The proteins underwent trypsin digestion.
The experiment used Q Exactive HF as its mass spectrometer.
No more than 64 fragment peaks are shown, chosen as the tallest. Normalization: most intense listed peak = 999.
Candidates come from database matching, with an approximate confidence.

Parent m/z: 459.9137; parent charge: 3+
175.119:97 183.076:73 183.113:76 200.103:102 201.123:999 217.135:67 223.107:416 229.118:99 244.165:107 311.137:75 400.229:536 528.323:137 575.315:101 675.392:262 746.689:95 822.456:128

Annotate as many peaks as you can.
175.12	y1+
200.10	int(AQ)
201.12	a2+
229.12	b2+
400.23	y3+
528.32	y4+
575.32	y9++
675.39	y5+
822.46	y6+

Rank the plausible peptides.
DLAQQFFKPQR
Est. probability: 99%

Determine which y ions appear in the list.
y1, y3, y4, y5, y6 and y9.